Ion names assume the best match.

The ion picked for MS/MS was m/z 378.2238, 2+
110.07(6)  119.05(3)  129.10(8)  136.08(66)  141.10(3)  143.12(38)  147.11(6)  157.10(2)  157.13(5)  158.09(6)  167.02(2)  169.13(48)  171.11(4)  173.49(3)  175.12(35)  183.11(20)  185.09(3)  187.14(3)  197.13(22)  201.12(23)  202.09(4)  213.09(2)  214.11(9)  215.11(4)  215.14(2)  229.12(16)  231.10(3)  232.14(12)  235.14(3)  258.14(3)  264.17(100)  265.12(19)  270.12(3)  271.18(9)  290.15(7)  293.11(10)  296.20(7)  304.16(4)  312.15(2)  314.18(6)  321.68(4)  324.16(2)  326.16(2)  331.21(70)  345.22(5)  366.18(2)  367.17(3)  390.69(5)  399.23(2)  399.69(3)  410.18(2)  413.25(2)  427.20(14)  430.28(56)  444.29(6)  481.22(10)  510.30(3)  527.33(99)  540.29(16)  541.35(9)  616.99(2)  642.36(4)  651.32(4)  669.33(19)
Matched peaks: int(VG-CO) at 129.10, int(VG) at 157.10, y1-NH3 at 158.09, int(PV-CO) at 169.13, y1 at 175.12, int(DP-CO) at 185.09, int(PV) at 197.13, a2 at 201.12, int(DP) at 213.09, y2-NH3 at 215.11, b2 at 229.12, y2 at 232.14, y5++ at 264.17, int(PVV) at 296.20, int(DPV) at 312.15, y3-NH3 at 314.18, y6++ at 321.68, y3 at 331.21, y4-NH3 at 413.25, y4 at 430.28, y5-NH3 at 510.30, y5 at 527.33, y6 at 642.36
Matches:
1. LDPVVGR: 0.80
2. IDPVVGR: 0.20
These differ only by I and L, which have the same mass.
Measured neutral mass: 754.433 Da

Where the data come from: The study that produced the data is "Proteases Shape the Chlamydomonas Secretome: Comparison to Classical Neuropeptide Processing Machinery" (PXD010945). The material is from Chlamydomonas reinhardtii. Sample details: material: soluble secretome of mating gametes; extract: SDS-PAGE gel slice, tryptic digest. Digestion enzyme: trypsin. MS used: Orbitrap Fusion.